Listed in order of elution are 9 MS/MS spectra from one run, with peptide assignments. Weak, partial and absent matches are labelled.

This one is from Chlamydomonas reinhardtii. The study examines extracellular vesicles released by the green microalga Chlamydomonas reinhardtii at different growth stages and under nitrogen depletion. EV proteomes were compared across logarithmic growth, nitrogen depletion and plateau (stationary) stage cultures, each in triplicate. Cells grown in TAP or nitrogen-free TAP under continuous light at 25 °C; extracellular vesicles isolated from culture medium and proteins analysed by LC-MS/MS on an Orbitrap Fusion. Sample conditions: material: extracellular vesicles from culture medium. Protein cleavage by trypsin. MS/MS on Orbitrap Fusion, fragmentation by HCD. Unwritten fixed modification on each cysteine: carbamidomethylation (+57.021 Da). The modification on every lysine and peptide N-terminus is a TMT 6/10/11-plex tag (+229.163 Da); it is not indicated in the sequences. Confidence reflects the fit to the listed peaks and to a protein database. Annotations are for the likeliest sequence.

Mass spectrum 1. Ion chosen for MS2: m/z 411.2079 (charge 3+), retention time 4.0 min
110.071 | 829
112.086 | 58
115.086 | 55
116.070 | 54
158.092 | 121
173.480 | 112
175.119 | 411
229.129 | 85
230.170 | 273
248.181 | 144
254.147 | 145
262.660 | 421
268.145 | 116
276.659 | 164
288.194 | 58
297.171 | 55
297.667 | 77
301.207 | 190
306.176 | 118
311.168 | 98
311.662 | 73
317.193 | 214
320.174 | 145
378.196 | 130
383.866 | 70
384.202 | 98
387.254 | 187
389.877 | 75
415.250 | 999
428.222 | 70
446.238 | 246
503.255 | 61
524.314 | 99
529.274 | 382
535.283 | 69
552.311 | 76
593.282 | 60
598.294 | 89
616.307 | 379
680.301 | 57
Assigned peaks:
110.071	immonium H
112.086	immonium R-17
158.092	y1-17
175.119	y1
229.129	y2-17
230.170	cleaved tag
268.145	b3-17(2+)
276.659	b3(2+)
301.207	b1
311.168	b4-18(2+)
311.662	b4-17(2+)
317.193	y3
320.174	b4(2+)
387.254	a2
389.877	prec-64(3+)
415.250	b2
428.222	y4-18
446.238	y4
524.314	a3
529.274	y5-64
535.283	b3-17
552.311	b3
616.307	prec(2+)
680.301	y6
Putative peptide: ANHSM(ox)EAAR
Assignment confidence: 0.90
Calculated mass: 1230.5978 Da
Protein's organism: Chlamydomonas reinhardtii

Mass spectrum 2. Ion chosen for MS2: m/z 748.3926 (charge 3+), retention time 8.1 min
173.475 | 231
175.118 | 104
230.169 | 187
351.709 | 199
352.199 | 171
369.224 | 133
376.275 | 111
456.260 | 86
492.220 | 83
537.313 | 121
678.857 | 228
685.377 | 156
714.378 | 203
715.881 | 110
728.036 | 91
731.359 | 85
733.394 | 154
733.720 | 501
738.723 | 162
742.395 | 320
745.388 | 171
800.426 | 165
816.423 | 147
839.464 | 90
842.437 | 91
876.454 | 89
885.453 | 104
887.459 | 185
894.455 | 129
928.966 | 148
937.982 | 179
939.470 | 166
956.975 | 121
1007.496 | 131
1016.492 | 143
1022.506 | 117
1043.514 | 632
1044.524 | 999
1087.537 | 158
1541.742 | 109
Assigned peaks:
175.118	y1
230.169	cleaved tag
351.709	b5(2+)
352.199	y3-17
369.224	y3
456.260	y4
678.857	b13(2+)
685.377	b5-17
714.378	b14(2+)
742.395	prec-18(3+)
745.388	y7
800.426	b16(2+)
816.423	y8
839.464	b7-17
842.437	b17-17(2+)
885.453	b18-18(2+)
887.459	y9
894.455	b18(2+)
928.966	b19-18(2+)
937.982	b19(2+)
956.975	y21(2+)
1016.492	y10
1087.537	y11
1541.742	y17
Putative peptide: TASGRPGAGATAEAATTSSPPR
Assignment confidence: 0.99
Calculated mass: 2242.1505 Da
Protein's organism: Chlamydomonas reinhardtii

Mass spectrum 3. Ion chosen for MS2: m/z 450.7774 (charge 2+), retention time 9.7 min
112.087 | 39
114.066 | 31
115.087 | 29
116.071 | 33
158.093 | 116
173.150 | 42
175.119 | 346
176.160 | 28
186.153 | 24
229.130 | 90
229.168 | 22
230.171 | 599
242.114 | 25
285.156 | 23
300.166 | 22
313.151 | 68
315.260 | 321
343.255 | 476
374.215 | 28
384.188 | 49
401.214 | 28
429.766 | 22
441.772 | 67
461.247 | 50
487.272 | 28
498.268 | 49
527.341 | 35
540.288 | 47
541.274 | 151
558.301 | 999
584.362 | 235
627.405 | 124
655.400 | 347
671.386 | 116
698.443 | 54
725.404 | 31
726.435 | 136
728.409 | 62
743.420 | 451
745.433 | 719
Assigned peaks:
112.087	immonium R-17
158.093	y1-17
175.119	y1
229.130	y2-17
230.171	cleaved tag
242.114	PSG internal
300.166	y3-17
313.151	PSGA internal
315.260	a1
343.255	b1
374.215	y4
384.188	PSGAA internal
441.772	prec-18(2+)
461.247	y5
527.341	b3
540.288	y6-18
541.274	y6-17
558.301	y6
584.362	b4
627.405	a5
655.400	b5
698.443	a6
726.435	b6
Putative peptide: LPSGAAR
Assignment confidence: 0.70
Next best: IPSGAAR - 0.25

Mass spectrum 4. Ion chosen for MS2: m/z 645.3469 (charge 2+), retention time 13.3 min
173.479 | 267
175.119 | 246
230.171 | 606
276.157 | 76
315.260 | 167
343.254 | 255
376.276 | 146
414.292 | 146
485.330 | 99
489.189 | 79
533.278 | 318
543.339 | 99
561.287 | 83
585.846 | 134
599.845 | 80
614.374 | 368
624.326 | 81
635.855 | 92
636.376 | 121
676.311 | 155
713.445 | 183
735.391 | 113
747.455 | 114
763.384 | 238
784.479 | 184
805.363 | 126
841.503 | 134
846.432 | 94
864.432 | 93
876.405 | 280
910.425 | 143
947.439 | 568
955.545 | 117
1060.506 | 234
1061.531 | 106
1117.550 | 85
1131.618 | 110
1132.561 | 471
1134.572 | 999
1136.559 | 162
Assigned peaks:
175.119	y1
230.171	cleaved tag
315.260	a1
343.254	b1
414.292	b2
485.330	b3
489.189	y5-17
614.374	b4
713.445	b5
784.479	b6
805.363	y8
841.503	b7
876.405	y9
947.439	y10
955.545	b9
Putative peptide: LAAEVAGGGCR
Assignment confidence: 0.99
Calculated mass: 1288.6761 Da
Protein's organism: Chlamydomonas reinhardtii

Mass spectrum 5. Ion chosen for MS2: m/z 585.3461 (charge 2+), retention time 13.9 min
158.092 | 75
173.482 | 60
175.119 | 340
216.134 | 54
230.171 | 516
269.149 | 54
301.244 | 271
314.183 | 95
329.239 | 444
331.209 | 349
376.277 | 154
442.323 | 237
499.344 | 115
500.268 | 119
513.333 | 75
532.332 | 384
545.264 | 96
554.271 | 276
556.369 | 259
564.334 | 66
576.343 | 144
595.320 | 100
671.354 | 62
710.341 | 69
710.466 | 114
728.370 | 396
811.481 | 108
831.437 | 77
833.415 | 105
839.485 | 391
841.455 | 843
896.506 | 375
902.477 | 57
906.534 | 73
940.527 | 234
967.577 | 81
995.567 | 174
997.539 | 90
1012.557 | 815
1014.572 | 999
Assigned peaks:
158.092	y1-17
175.119	y1
230.171	cleaved tag
301.244	a1
314.183	y3-17
329.239	b1
331.209	y3
442.323	b2
499.344	b3
556.369	b4
576.343	prec-18(2+)
671.354	y7
728.370	y8
839.485	b7
841.455	y9
896.506	b8
967.577	a9
995.567	b9
Putative peptide: VLGGPGEGVR
Assignment confidence: 0.98
Calculated mass: 1168.6767 Da
Protein's organism: Chlamydomonas reinhardtii

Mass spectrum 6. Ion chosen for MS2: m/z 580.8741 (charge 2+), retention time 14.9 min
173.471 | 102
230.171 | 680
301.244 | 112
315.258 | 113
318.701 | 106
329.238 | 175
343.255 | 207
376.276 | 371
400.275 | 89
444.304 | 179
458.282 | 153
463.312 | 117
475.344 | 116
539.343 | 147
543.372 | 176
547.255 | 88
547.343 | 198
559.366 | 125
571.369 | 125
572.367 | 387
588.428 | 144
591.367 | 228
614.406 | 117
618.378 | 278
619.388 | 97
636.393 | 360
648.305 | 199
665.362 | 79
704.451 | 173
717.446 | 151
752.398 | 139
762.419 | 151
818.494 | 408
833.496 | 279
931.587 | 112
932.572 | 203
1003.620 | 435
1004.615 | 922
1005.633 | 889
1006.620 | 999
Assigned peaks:
230.171	cleaved tag
315.258	a1
343.255	b1
376.276	y1
444.304	b2
543.372	b3
547.343	y4
572.367	prec-17(2+)
614.406	b4
618.378	y5
717.446	y6
818.494	y7
Putative peptide: LTVAGGGK
Assignment confidence: 0.85
Next best: another sequence or form - 0.15
Calculated mass: 1159.7331 Da
Protein's organism: Chlamydomonas reinhardtii

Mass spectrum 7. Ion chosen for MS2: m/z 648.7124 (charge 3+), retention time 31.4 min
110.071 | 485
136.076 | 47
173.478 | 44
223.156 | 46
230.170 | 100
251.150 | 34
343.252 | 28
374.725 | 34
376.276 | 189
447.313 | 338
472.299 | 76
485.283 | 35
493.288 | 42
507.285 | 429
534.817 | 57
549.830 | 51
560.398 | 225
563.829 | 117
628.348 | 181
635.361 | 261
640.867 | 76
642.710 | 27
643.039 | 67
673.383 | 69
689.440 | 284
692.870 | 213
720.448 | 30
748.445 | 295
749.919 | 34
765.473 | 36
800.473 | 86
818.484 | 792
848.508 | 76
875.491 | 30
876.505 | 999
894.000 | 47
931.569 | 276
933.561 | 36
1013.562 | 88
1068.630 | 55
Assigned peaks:
110.071	immonium H
136.076	immonium Y
223.156	HI-28 internal
230.170	cleaved tag
251.150	HI internal
343.252	b1
376.276	y1
447.313	y2
472.299	b2
507.285	b6(2+)
534.817	y7(2+)
560.398	y3
563.829	b7(2+)
628.348	b8(2+)
635.361	b3
642.710	prec-18(3+)
643.039	prec-17(3+)
689.440	y4
692.870	b9(2+)
720.448	a4
748.445	b4
800.473	y5-18
818.484	y5
848.508	a5
876.505	b5
931.569	y6
1013.562	b6
1068.630	y7
Putative peptide: LEYIQHIEEIAK
Assignment confidence: 0.99
Calculated mass: 1943.1134 Da
Protein's organism: Chlamydomonas reinhardtii

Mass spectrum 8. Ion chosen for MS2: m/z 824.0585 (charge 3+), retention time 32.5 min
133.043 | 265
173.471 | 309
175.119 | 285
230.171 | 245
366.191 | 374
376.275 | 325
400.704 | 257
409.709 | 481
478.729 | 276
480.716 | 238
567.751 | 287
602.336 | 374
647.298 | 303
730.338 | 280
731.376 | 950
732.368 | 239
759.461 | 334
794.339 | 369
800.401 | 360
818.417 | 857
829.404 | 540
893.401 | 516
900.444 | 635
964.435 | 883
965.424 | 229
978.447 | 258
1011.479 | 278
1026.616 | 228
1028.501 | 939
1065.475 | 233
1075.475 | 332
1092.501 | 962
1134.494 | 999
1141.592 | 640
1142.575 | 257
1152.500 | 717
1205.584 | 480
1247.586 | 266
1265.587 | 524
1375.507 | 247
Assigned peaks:
133.043	immonium C(cam)
175.119	y1
230.171	cleaved tag
602.336	b4
647.298	y5
730.338	y6-64
731.376	b5
794.339	y6
800.401	b6-18
818.417	b6
829.404	y7-64
893.401	y7
900.444	y8-64
964.435	y8
978.447	b7
1028.501	y9-64
1065.475	b8
1075.475	y9-17
1092.501	y9
1134.494	b9-18
1141.592	y10-64
1152.500	b9
1205.584	y10
1247.586	b10-18
1265.587	b10
Putative peptide: AATEESCSSLIQAVM(ox)DEVER
Assignment confidence: 0.99
Calculated mass: 2469.1566 Da
Protein's organism: Chlamydomonas reinhardtii

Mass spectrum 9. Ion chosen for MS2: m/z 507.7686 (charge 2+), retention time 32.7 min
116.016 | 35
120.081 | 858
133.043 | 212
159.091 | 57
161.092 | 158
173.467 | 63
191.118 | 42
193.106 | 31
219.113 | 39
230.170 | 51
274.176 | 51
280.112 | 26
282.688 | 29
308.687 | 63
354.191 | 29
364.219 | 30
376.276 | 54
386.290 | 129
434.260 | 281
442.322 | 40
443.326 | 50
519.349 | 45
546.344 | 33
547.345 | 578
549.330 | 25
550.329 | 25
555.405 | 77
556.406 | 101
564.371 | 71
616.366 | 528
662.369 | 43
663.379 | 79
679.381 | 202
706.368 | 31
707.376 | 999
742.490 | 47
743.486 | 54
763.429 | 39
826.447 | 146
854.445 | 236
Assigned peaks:
120.081	immonium F
133.043	immonium C(cam)
161.092	y2
191.118	FA-28 internal
219.113	FA internal
230.170	cleaved tag
434.260	b2
519.349	a3
547.345	b3
679.381	a4
707.376	b4
826.447	a5
854.445	b5
Putative peptide: GFLCFAA
Assignment confidence: 0.35
Next best: another sequence or form - 0.65